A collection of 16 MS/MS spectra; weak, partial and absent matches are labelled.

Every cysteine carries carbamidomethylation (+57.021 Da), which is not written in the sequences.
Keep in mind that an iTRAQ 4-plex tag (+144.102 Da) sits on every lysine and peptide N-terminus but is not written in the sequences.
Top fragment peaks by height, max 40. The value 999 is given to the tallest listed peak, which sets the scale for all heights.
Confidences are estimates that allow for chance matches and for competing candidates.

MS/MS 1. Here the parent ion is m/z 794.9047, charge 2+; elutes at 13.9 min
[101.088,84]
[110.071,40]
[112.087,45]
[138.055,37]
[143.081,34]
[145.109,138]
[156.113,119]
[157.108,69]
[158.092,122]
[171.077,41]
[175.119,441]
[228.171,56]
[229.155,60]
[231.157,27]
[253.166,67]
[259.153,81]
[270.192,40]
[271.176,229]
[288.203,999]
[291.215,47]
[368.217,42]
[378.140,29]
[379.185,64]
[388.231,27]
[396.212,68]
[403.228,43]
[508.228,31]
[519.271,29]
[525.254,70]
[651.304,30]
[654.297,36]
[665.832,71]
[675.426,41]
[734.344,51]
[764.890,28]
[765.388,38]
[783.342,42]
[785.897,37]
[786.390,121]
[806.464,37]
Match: NHEEEMKDLR
Confidence: 99%
Molecular formula: C60[13C]6H109N19[15N]2O22S | Protein match: Keratin, type I cytoskeletal 10 (KRT10, P13645) | Residues: 286-295 | Organism: Homo sapiens
Fragment annotation: imm H 110.071; imm R-NH3 112.087; intact tag 145.109; y1-H2O 157.108; y1-NH3 158.092; y1 175.119; a1 231.157; b1 259.153; y2-H2O 270.192; y2-NH3 271.176; y2 288.203; a2 368.217; b2-NH3 379.185; internal KD 388.231; b2 396.212; y3 403.228; b3-NH3 508.228; internal MKD 519.271; b3 525.254; b8 2+ 651.304; b4 654.297; y9 2+ 665.832; y4 675.426; b5 783.342; precursor-H2O 2+ 785.897; precursor-NH3 2+ 786.390; y5 806.464

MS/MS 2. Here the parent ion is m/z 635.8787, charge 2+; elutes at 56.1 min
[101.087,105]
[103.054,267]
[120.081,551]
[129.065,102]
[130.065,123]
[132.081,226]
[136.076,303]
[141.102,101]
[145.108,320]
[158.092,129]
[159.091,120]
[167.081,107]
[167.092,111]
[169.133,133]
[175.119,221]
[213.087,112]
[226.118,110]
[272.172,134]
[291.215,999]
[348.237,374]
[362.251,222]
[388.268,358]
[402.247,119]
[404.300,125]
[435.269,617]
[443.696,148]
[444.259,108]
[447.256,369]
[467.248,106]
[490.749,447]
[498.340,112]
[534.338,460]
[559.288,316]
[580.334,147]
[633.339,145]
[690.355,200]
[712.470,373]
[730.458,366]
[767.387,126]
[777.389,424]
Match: LEGDTLIIPR
Confidence: 90%
Molecular formula: C54[13C]3H99N14[15N]O17 | Protein match: Basement membrane-specific heparan sulfate proteoglycan core protein (HSPG2, P98160) | Residues: 3258-3267 | Organism: Homo sapiens
Fragment annotation: intact tag 145.108; y1-NH3 158.092; y1 175.119; y2 272.172; b3 444.259; y4 498.340; b4 559.288; y6 712.470

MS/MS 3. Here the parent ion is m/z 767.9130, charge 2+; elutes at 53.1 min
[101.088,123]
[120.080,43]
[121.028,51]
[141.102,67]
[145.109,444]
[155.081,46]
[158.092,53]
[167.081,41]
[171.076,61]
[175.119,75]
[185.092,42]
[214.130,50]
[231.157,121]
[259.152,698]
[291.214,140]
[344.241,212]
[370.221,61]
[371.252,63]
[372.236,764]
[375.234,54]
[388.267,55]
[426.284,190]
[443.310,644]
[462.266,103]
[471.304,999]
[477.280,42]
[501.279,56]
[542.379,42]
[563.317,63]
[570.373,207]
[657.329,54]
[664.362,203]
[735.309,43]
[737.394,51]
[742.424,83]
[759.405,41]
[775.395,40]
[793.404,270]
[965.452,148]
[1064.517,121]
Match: NLVVGDETTSSLR
Confidence: 99%
Molecular formula: C61[13C]3H111N18[15N]O24 | Protein match: Collagen alpha-1(XIV) chain (COL14A1, Q05707) | Residues: 740-752 | Organism: Homo sapiens
Fragment annotation: intact tag 145.109; y1-NH3 158.092; y1 175.119; a1 231.157; b1 259.152; a2 344.241; b2 372.236; y3 375.234; a3 443.310; y4 462.266; b3 471.304; a4 542.379; y5 563.317; b4 570.373; y6 664.362; b6 742.424; precursor-NH3 2+ 759.405; y7-H2O 775.395; y7 793.404; y9 965.452; y10 1064.517

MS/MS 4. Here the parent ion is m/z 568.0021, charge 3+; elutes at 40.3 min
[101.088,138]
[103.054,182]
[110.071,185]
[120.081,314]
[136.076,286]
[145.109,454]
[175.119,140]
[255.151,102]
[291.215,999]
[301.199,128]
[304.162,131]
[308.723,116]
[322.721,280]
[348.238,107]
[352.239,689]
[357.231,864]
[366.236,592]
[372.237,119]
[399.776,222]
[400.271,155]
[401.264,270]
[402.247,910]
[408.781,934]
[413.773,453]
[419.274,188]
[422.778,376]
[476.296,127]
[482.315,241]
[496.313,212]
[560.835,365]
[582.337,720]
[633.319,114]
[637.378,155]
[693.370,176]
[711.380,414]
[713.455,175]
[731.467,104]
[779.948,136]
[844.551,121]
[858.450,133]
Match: LKNSLFEYQK
Confidence: 99%
Molecular formula: C71[13C]9H128N17[15N]3O20 | Protein match: Fibrinogen alpha chain (FGA, P02671) | Residues: 88-97 | Organism: Homo sapiens
Fragment annotation: imm F 120.081; imm Y 136.076; intact tag 145.109; y1 291.215; b3 2+ 322.721; b4-H2O 2+ 357.231; b4 2+ 366.236; y2-H2O 401.264; y2-NH3 402.247; b5-H2O 2+ 413.773; y2 419.274; b5 2+ 422.778; b6 2+ 496.313; b7 2+ 560.835; y3 582.337; y4-H2O 693.370; y4 711.380; b4-H2O 713.455; b4 731.467; b5 844.551; y5 858.450

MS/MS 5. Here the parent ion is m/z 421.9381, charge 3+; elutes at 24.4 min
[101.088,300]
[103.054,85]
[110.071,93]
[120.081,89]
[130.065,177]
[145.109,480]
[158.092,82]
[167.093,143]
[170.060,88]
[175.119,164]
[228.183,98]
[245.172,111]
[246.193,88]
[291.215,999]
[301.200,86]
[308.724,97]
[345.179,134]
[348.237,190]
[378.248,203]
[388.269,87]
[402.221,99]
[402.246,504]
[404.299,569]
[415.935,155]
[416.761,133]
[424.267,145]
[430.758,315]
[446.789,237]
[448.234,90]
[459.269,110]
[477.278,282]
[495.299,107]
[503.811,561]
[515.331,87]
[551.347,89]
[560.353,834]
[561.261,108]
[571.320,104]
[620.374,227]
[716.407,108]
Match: LNKSELK
Confidence: 99%
Molecular formula: C48[13C]9H102N13[15N]3O15 | Protein match: Protein S100-A4 (S100A4, P26447) | Residues: 29-35 | Organism: Homo sapiens
Fragment annotation: intact tag 145.109; y1 291.215; y2 404.299; precursor-H2O 3+ 415.935; b5 2+ 430.758; y5 2+ 446.789; y6-NH3 2+ 495.299; y6 2+ 503.811; y3-H2O 515.331; y4 620.374

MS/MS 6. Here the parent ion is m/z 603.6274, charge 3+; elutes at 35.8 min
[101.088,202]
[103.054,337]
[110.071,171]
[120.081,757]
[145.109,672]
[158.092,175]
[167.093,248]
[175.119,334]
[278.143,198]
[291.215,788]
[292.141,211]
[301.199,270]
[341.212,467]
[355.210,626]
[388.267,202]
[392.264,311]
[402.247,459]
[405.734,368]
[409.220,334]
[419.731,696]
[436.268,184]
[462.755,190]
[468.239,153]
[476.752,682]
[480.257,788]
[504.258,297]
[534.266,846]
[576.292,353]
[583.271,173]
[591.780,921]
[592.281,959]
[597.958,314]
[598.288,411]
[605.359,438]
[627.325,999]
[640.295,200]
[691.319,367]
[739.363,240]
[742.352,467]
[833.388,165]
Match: YKEENDDFASFR
Confidence: 99%
Molecular formula: C75[13C]6H117N19[15N]2O26 | Protein match: Histidine-rich glycoprotein (HRG, P04196) | Residues: 165-176 | Organism: Homo sapiens
Fragment annotation: imm F 120.081; intact tag 145.109; y1-NH3 158.092; y1 175.119; b3 2+ 355.210; internal KE 402.247; y3 409.220; b4 2+ 419.731; b5-NH3 2+ 468.239; b5 2+ 476.752; y4 480.257; b6 2+ 534.266; b7-NH3 2+ 583.271; b7 2+ 591.780; b7 2+ M+1 592.281; precursor-NH3 3+ 597.958; precursor-NH3 3+ M+1 598.288; y5 627.325; y6 742.352

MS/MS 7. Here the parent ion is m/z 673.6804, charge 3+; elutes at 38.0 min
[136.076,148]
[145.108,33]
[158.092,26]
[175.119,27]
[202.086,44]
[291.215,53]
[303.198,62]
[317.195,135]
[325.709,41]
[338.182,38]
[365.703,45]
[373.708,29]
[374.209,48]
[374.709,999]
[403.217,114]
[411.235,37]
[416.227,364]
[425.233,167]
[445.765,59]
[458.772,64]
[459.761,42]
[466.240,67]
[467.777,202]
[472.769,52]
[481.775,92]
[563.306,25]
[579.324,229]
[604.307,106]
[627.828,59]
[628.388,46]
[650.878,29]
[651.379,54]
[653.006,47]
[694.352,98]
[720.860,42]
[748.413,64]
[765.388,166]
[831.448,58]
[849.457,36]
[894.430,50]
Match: SKEDTIYEADLQYR
Confidence: 99%
Molecular formula: C83[13C]6H139N21[15N]2O30 | Protein match: Integrin alpha-1 (ITGA1, P56199) | Residues: 710-723 | Organism: Homo sapiens
Fragment annotation: imm Y 136.076; intact tag 145.108; y1-NH3 158.092; y1 175.119; b3 2+ 317.195; y2 338.182; b4-H2O 2+ 365.703; b4 2+ 374.709; b5-H2O 2+ 416.227; b5 2+ 425.233; y3 466.240; b6-H2O 2+ 472.769; b6 2+ 481.775; b7 2+ 563.306; y4 579.324; b8 2+ 627.828; y5 694.352; b10 2+ 720.860; b4 748.413; y6 765.388; b5-H2O 831.448; b5 849.457; y7 894.430

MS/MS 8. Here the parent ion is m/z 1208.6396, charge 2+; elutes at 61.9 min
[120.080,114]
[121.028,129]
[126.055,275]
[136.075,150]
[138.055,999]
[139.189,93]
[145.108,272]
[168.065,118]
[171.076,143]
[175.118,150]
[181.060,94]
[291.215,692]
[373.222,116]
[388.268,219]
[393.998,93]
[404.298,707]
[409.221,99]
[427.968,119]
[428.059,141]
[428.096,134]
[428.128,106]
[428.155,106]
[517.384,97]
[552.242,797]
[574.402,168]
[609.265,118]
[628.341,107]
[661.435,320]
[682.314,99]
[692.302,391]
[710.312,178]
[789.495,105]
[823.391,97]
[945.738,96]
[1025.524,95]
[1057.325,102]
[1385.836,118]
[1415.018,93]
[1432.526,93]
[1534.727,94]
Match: YEDGTLSLTSTSDLQSGIIK
Confidence: 99%
Molecular formula: C99[13C]6H174N24[15N]2O38 | Protein match: Apolipoprotein B-100 (APOB, P04114) | Residues: 1537-1556 | Organism: Homo sapiens
Fragment annotation: imm Y 136.075; intact tag 145.108; y1 291.215; y2 404.298; a2 409.221; y3 517.384; b3 552.242; y4 574.402; b4 609.265; y5 661.435; a5 682.314; b5-H2O 692.302; b5 710.312; y6 789.495; b6 823.391

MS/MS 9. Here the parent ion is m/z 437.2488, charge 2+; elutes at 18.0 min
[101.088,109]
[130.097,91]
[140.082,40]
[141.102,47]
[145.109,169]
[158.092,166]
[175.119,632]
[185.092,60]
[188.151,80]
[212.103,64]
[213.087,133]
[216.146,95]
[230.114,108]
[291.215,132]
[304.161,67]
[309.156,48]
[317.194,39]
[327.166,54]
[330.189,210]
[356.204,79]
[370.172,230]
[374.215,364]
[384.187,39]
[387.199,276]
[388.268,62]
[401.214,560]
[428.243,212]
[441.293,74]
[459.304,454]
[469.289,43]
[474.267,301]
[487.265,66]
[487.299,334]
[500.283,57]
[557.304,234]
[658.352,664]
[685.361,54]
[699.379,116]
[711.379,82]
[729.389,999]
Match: ATGIPDR
Confidence: 99%
Molecular formula: C34[13C]3H64N11[15N]O12
Fragment annotation: intact tag 145.109; y1-NH3 158.092; y1 175.119; internal PD-CO 185.092; a1 188.151; internal PD 213.087; b1 216.146; b2 317.194; b3-H2O 356.204; y3-NH3 370.172; b3 374.215; y3 387.199; precursor-H2O 2+ 428.243; a4 459.304; b4-H2O 469.289; b4 487.299; y4 500.283; y5 557.304; y6 658.352; b6 699.379

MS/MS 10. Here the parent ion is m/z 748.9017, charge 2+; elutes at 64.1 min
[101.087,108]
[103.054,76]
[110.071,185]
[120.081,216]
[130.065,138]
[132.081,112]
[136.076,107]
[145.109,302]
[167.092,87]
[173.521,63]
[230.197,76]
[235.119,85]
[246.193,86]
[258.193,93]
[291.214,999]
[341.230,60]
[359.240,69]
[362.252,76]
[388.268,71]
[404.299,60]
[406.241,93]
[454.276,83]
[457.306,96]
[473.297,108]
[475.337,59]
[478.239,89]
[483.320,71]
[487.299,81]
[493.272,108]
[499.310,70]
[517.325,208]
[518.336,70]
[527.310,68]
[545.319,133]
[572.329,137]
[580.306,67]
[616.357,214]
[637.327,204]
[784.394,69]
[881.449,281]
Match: ITWAPFGSSDK
Confidence: 99%
Molecular formula: C64[13C]6H105N15[15N]2O19 | Protein match: Collagen alpha-1(XII) chain (COL12A1, Q99715) | Residues: 1687-1697 | Organism: Homo sapiens
Fragment annotation: imm F 120.081; intact tag 145.109; a1 230.197; b1 258.193; y1 291.214; b2-H2O 341.230; b2 359.240; y2 406.241; y3 493.272; a3 517.325; b3-H2O 527.310; b3 545.319; y4 580.306; b4 616.357; y5 637.327; y6 784.394; y7 881.449

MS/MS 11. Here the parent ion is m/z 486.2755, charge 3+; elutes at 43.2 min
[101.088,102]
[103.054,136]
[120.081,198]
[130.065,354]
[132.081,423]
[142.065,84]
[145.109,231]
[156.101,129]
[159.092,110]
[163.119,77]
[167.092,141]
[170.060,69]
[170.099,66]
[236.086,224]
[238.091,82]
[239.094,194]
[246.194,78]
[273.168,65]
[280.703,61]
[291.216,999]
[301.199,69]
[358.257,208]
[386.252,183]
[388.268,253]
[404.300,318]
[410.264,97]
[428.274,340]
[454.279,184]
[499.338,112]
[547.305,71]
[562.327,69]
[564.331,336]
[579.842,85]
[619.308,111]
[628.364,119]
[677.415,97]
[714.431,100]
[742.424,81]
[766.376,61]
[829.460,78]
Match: AGIIQDTWHK
Confidence: 99%
Molecular formula: C61[13C]6H105N17[15N]2O17 | Protein match: Ribosome-binding protein 1 (RRBP1, Q9P2E9) | Residues: 678-687 | Organism: Homo sapiens
Fragment annotation: intact tag 145.109; imm W 159.092; b2 273.168; y1 291.216; a3 358.257; b3 386.252; y2-H2O 410.264; y2 428.274; b4 499.338; a6 714.431; b6 742.424

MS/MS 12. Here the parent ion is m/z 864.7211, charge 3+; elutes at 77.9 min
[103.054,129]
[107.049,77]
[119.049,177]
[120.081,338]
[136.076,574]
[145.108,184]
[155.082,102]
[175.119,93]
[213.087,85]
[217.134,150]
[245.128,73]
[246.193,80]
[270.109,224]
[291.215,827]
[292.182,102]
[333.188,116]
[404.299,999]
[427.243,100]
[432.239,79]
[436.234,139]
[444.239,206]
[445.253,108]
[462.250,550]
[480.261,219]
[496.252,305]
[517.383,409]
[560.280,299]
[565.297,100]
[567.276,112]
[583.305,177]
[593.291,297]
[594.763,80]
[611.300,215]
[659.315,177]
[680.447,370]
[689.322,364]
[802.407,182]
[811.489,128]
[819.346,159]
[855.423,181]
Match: FSTMPFLYCNPGDVCYYASR
Confidence: 90%
Molecular formula: C114[13C]3H166N27[15N]O33S3 | Protein match: Collagen alpha-2(IV) chain (COL4A2, P08572) | Residues: 1541-1560 | Organism: Homo sapiens
Fragment annotation: imm F 120.081; imm Y 136.076; intact tag 145.108; y1 175.119; y2-NH3 245.128; internal PGD 270.109; b1 292.182; y3 333.188; b3-H2O 462.250; b3 480.261; y4 496.252; a4 583.305; b4-H2O 593.291; b4 611.300; y5 659.315; y6 819.346; b6 855.423

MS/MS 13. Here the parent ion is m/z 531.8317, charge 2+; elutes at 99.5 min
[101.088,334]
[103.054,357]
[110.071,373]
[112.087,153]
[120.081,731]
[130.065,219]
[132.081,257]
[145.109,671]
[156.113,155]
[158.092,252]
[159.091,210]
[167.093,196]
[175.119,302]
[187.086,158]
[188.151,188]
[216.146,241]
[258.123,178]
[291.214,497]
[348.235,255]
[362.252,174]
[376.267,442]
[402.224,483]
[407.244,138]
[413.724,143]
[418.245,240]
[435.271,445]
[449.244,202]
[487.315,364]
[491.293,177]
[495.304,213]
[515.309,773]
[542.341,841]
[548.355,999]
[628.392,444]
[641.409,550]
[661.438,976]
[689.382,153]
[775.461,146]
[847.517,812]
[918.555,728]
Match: AWLLFLR
Confidence: 99%
Molecular formula: C51[13C]3H83N12[15N]O9 | Protein match: Platelet glycoprotein Ib alpha chain (GP1BA, P07359) | Residues: 593-599 | Organism: Homo sapiens
Fragment annotation: imm R-NH3 112.087; imm F 120.081; intact tag 145.109; y1-NH3 158.092; imm W 159.091; y1 175.119; a1 188.151; b1 216.146; b2 402.224; y3-NH3 418.245; y3 435.271; a3 487.315; b3 515.309; y4 548.355; b4 628.392; y5 661.438; b5 775.461; y6 847.517

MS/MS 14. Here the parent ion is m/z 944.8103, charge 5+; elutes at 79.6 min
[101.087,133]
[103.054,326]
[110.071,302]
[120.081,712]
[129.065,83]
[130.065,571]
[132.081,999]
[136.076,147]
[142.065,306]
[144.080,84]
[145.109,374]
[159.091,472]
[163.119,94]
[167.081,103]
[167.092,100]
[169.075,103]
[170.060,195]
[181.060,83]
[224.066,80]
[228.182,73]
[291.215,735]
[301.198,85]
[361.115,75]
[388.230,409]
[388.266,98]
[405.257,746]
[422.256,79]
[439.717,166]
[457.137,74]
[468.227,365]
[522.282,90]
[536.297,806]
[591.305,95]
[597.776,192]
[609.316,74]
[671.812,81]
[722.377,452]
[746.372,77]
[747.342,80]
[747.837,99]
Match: FFTSHNGMQFSTWDNDNDKFEGNCAEQDGSGWWMNK
Confidence: 60%
Competing matches: something else (40%)
Fragment annotation: imm H 110.071; imm F 120.081; intact tag 145.109; imm W 159.091; y1 291.215; internal CAE 361.115; y2-NH3 388.230; y2 405.257; b6 2+ 439.717; b7 2+ 468.227; b3-H2O 522.282; y3 536.297; b9 2+ 597.776; b4-H2O 609.316; y4 722.377; b5-H2O 746.372

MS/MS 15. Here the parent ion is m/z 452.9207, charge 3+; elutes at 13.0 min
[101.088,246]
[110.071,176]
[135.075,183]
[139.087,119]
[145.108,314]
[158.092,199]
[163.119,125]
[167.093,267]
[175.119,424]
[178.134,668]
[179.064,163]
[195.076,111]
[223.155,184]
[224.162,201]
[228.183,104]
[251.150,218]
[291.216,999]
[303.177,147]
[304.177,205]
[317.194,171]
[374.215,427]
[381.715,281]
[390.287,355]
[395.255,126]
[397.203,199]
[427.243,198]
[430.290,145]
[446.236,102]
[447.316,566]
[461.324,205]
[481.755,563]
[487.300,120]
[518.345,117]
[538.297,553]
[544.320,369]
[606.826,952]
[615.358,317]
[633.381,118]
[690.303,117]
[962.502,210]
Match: HIAEEADRK
Confidence: 99%
Molecular formula: C52[13C]6H97N17[15N]2O18
Fragment annotation: imm H 110.071; intact tag 145.108; y2 2+ 224.162; y1 291.216; y4 2+ 317.194; y5 2+ 381.715; b2 395.255; y2-NH3 430.290; y6 2+ 446.236; y2 447.316; y7 2+ 481.755; y8 2+ 538.297; y4 633.381; y7 962.502

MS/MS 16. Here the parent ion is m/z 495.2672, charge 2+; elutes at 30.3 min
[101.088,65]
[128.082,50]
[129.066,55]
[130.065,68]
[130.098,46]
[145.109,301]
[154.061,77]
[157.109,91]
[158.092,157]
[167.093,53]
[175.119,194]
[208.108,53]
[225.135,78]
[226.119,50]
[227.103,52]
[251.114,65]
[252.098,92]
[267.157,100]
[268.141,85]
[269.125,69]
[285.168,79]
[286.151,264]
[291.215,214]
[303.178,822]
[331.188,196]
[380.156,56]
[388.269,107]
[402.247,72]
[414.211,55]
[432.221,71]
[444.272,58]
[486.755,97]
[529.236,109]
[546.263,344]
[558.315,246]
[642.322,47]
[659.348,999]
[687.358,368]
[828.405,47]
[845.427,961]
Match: WIAGDQR
Confidence: 65%
Competing matches: WIADGQR (5%); something else (30%)
The order of two neighbouring residues is in doubt.
Fragment annotation under the best match: internal AG 129.066; intact tag 145.109; y1-H2O 157.109; y1-NH3 158.092; y1 175.119; y2-H2O 285.168; y2-NH3 286.151; y2 303.178; b1 331.188; b2 444.272; precursor-NH3 2+ 486.755; y5-NH3 529.236; y5 546.263; y6-NH3 642.322; y6 659.348; b5 687.358

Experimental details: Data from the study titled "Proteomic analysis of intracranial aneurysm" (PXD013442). Organism(s): Homo sapiens. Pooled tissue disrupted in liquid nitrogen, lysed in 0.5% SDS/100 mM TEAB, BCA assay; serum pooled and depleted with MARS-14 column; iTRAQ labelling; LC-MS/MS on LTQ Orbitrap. Experimental condition: material: brain vessel tissue; groups in itraq mix: control and three intracranial aneurysm subgroups (pooled). Proteins were digested with trypsin. Instrument and fragmentation method: LTQ Orbitrap, HCD.